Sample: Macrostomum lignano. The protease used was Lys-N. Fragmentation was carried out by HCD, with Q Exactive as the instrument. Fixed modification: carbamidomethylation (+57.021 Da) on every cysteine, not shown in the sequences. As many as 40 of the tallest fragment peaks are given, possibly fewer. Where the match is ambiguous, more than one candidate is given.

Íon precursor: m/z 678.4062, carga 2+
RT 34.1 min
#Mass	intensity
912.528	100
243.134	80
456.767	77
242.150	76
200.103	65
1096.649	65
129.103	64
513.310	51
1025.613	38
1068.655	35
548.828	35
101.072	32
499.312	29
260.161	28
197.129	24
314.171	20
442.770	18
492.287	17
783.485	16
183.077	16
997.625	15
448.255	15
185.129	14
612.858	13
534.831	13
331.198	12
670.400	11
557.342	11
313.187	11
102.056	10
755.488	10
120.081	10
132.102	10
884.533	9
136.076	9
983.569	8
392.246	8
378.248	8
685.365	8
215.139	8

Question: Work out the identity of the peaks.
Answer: {"132.10": "y1", "260.16": "y2", "331.20": "y3", "670.40": "b6", "783.49": "b7", "392.25": "b7 2+", "912.53": "b8", "456.77": "b8 2+", "1025.61": "b9", "513.31": "b9 2+", "1096.65": "b10", "548.83": "b10 2+", "612.86": "b11 2+", "242.15": "y2-H2O", "243.13": "y2-NH3", "313.19": "y3-H2O", "314.17": "y3-NH3", "448.26": "b8-NH3 2+", "755.49": "a7", "884.53": "a8", "1068.66": "a10", "185.13": "int. IA", "200.10": "int. AQ", "101.07": "immonium Q", "102.06": "immonium E"}

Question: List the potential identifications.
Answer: KVARSQLEIAQL
Est. probability: 99%